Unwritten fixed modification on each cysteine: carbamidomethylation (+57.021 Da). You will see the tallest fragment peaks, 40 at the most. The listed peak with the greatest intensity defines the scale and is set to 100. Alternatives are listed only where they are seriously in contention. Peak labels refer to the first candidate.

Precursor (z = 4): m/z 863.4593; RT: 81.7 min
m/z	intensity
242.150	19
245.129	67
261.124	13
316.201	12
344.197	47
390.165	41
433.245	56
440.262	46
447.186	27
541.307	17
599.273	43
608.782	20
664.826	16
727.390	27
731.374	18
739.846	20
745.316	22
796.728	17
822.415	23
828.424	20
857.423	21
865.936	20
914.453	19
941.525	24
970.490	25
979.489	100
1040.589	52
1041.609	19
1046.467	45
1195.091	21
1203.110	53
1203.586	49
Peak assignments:
  433.245 y4
  745.316 b6
  1046.467 b9 +TSL
  822.415 b14++
  865.936 b15++ +S
  979.489 b17++ +LN
  857.423 b15-NH3++
  970.490 b17-H2O++
  344.197 int PFV
  390.165 int PYE
  447.186 int PYEG
Sequence: QSREEDTSLKLENLSLNPYEGLLLQFPFVA
Match confidence: tentative, 60%
Observed mass: 3449.808 Da

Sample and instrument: Sampled organism(s): Mus musculus. Sample conditions: strain: GAN-KP gastric cancer cells; material: extracellular vesicles from conditioned medium. Protease: trypsin. Which instrument? Q Exactive.